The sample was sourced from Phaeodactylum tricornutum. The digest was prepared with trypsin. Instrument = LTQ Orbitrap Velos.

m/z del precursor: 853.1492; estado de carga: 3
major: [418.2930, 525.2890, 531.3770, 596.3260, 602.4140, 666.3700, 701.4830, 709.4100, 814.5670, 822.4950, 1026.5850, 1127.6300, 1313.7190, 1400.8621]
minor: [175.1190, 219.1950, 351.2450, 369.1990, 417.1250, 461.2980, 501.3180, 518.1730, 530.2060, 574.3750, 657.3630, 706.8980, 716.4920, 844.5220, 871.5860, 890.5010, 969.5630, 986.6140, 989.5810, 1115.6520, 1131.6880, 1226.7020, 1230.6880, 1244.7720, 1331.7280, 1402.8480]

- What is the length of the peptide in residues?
  Residue count: 22.

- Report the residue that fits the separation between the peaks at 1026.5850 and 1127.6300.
  Gap: 101.0450 | Match: threonine (T) | Residue mass: 101.0477

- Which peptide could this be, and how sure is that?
  * [iTRAQ8plex]-LIAVIGDEDTVTGFLLAGVGHR: confident, 99%

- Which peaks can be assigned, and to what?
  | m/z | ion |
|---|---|
| 175.12 | y1 |
| 369.20 | y3 |
| 417.13 | int. GDED |
| 418.29 | b1 |
| 525.29 | y5 |
| 531.38 | b2 |
| 596.33 | y6 |
| 602.41 | b3 |
| 701.48 | b4 |
| 709.41 | y7 |
| 814.57 | b5 |
| 822.50 | y8 |
| 871.59 | b6 |
| 969.56 | y9 |
| 986.61 | b7 |
| 1026.59 | y10 |
| 1115.65 | b8 |
| 1127.63 | y11 |
| 1226.70 | y12 |
| 1230.69 | b9 |
| 1313.72 | b10-H2O |
| 1331.73 | b10 |